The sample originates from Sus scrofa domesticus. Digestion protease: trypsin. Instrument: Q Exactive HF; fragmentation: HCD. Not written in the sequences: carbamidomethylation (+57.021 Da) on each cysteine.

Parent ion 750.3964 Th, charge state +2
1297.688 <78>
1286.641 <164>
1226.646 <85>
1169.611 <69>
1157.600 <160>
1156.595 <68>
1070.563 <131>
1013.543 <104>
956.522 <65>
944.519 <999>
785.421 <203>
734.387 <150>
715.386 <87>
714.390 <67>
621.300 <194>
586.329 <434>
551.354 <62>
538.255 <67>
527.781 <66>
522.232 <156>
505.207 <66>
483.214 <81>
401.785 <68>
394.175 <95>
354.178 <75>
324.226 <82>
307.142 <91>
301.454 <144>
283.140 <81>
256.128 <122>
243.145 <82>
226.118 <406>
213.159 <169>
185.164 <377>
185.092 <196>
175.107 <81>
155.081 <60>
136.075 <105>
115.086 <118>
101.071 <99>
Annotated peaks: 307.142 = y_2 +CK, 394.175 = y_3 +S, 522.232 = y_4 +Q, 621.300 = y_5 +V, 734.387 = y_6 +L, 944.519 = y_8 +PL, 1226.646 = y_11 +GPQ, 1297.688 = y_12 +A, 505.207 = y_4-NH3, 185.092 = b_2-H2O, 256.128 = b_3-H2O, 538.255 = b_6-H2O, 175.107 = a_2, 155.081 = internal-GP, 185.164 = internal-LV-CO, 213.159 = internal-LV, 226.118 = internal-PQ, 283.140 = internal-GPQ, 324.226 = internal-PLL, 354.178 = internal-AGPQ, 551.354 = internal-PLLVQ, 101.071 = imm(Q)
Top hit: TTAGPQPLLVQSCK (very high, 99%)
Modifications: only the fixed ones
Elemental formula: C64H110N18O21S
Calculated monoisotopic mass: 1498.7814 Da
Error: -2.1 ppm
Residues whose order the peaks leave open: G4-Q6, P7-L8, C13-K14